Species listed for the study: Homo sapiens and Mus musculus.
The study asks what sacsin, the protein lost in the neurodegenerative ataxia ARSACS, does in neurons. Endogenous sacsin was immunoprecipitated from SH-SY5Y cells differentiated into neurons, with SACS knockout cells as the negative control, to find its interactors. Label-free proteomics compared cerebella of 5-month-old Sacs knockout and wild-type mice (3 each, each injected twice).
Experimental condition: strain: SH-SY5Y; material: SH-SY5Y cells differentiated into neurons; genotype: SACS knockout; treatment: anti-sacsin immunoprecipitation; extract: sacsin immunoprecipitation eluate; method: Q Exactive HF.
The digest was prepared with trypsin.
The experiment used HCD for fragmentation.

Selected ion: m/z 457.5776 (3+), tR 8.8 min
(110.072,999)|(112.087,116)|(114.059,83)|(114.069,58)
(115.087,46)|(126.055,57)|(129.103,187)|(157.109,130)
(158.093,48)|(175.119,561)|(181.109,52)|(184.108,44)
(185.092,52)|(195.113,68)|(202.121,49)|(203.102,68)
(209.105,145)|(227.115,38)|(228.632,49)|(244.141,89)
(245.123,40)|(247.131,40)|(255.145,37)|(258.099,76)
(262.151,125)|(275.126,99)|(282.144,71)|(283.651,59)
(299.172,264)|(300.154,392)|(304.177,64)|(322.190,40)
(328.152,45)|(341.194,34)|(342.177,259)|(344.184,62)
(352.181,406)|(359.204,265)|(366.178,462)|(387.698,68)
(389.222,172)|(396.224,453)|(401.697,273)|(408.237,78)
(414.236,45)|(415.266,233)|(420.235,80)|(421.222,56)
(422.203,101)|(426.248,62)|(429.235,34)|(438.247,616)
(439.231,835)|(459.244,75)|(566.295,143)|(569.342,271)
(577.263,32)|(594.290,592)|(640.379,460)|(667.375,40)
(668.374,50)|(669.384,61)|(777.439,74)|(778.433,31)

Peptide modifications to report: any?
Negative.

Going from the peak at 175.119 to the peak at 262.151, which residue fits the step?
Measured gap 87.032 versus residue mass 87.032: a match to serine (S).

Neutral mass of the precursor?
That works out to 1369.711 Da: (m/z − 1.00728) × 3.

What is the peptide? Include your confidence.
RHYHHALPPSR (confidence 99%)

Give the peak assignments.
[(110.07, "imm H"), (112.09, "imm R-NH3"), (157.11, "y1-H2O"), (158.09, "y1-NH3"), (175.12, "y1"), (181.11, "int(HA-CO)"), (185.09, "int(PS)"), (195.11, "int(PP)"), (209.11, "int(HA)"), (228.63, "y4(2+)"), (244.14, "y2-H2O"), (245.12, "y2-NH3"), (247.13, "int(HH-CO)"), (262.15, "y2"), (275.13, "int(HH)"), (282.14, "int(PPS)"), (322.19, "int(HAL)"), (341.19, "y3-H2O"), (342.18, "y3-NH3"), (359.20, "y3"), (366.18, "b5(2+)"), (389.22, "y7(2+)"), (401.70, "b6(2+)"), (429.24, "a3"), (438.25, "y4-H2O"), (439.23, "y4-NH3"), (459.24, "int(HHAL)"), (566.30, "a4"), (569.34, "y5"), (577.26, "b4-NH3"), (594.29, "b4"), (640.38, "y6"), (777.44, "y7")]